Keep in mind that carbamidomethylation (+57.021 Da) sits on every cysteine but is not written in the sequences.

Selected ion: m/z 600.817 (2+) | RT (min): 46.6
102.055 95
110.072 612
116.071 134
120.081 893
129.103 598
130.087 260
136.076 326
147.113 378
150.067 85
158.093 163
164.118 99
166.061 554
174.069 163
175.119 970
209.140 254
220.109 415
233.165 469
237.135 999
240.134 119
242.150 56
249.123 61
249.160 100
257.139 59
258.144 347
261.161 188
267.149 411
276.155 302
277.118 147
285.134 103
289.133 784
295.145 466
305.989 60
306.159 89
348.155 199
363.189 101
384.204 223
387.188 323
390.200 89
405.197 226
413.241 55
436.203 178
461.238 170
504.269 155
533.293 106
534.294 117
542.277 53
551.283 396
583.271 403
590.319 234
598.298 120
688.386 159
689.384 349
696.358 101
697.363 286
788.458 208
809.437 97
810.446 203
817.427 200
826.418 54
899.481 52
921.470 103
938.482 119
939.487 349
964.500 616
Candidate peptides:
1) VHFEALVEEK (confidence 99%)
Mods: none
Bonds covered: 8 of 9
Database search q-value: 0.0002
Organism: Clostridioides difficile
Precursor neutral mass: 1199.619 Da
Fragment annotation:
| m/z | ion |
|---|---|
| 102.055 | E immonium |
| 110.072 | H immonium |
| 120.081 | F immonium |
| 129.103 | y1-H2O |
| 130.087 | y1-NH3 |
| 147.113 | y1 |
| 209.140 | a2 |
| 237.135 | b2 |
| 258.144 | y2-H2O |
| 276.155 | y2 |
| 348.155 | internal-FEA |
| 384.204 | b3 |
| 387.188 | y3-H2O |
| 405.197 | y3 |
| 413.241 | internal-EALV |
| 461.238 | internal-FEAL |
| 504.269 | y4 |
| 542.277 | y9-H2O++ |
| 551.283 | y9++ |
| 688.386 | y6 |
| 697.363 | b6 |
| 817.427 | y7 |
| 964.500 | y8 |
Probably mixed in: LFELYKEEK (2+, m/z 599.82): b2 261.161, b3 390.200, y4 533.293, y5 696.358, y6 809.437, y7 938.482

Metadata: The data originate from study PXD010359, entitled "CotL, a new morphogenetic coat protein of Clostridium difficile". The sample derives from Clostridioides difficile 630. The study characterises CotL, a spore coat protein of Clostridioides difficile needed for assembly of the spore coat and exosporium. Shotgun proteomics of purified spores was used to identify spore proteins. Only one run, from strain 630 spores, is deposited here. The sample: strain: 630; material: spores; extract: total spore proteins, urea 8 M. Digestion was done with trypsin. Spectra from Q Exactive HF, fragmentation method HCD.